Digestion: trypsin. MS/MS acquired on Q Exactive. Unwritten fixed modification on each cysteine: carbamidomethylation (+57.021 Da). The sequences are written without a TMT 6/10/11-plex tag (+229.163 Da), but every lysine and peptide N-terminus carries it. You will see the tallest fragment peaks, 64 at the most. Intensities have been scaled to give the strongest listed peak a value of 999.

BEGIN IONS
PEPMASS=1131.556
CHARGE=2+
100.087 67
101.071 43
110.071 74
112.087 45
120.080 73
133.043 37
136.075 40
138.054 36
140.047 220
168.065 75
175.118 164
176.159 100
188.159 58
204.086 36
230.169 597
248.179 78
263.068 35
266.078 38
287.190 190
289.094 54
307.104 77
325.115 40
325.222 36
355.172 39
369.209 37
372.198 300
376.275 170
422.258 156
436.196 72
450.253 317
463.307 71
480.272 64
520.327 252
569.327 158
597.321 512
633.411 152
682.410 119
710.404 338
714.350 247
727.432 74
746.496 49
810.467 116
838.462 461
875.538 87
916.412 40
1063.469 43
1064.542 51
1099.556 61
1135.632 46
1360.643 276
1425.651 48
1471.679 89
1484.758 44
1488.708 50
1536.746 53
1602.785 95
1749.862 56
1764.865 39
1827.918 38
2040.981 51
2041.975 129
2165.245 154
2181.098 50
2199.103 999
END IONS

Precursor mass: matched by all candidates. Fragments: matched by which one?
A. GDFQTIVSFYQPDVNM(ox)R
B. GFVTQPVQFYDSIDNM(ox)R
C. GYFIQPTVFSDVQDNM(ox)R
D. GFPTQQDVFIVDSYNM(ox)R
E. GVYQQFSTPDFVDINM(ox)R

C
b and y ions matched in the spectrum: 3 for A, 3 for B, 9 for C, 3 for D and 3 for E.

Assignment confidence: secure, 99%
Ion assignments: 101.071 [imm. Q], 112.087 [imm. R-NH3], 120.080 [imm. F], 136.075 [imm. Y], 175.118 [y1], 230.169 [intact tag], 287.190 [b1], 372.198 [y3-CH4SO], 422.258 [a2], 436.196 [y3], 450.253 [b2], 569.327 [a3], 597.321 [b3], 682.410 [a4], 710.404 [b4], 714.350 [y6-CH4SO], 810.467 [a5], 838.462 [b5], 916.412 [y8-CH4SO], 1099.556 [parent-CH4SO 2+], 1135.632 [b8], 1360.643 [y12-CH4SO], 1484.758 [b11], 1488.708 [y13-CH4SO]